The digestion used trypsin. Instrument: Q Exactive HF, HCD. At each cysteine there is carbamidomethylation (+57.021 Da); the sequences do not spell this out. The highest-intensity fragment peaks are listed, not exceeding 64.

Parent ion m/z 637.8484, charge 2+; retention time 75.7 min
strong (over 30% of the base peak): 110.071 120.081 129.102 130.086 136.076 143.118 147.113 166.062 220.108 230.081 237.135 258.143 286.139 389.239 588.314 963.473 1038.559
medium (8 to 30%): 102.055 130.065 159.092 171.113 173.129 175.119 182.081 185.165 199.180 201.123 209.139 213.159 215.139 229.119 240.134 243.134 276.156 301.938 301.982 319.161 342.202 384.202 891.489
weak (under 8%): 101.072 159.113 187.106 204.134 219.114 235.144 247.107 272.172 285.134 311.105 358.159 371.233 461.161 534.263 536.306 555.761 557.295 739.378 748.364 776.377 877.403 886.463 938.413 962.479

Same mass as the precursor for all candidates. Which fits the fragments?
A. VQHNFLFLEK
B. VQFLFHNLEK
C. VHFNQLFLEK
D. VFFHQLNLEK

Answer C: VHFNQLFLEK. Matches among the b and y ions: 7 for A, 5 for B, 11 for C and 5 for D.

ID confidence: 99%
Labelled peaks:
237.135  b2
1038.559  y8
147.113  y1
110.071  immonium H
120.081  immonium F
129.102  y1-H2O
588.314  y9(2+)
389.239  y3
258.143  y2-H2O
130.086  y1-NH3
209.139  a2
276.156  y2
243.134  LE internal
891.489  y7
102.055  immonium E
215.139  LE-CO internal
384.202  b3
536.306  y4
886.463  b7
101.072  immonium Q
739.378  b6
285.134  HF internal
371.233  y3-H2O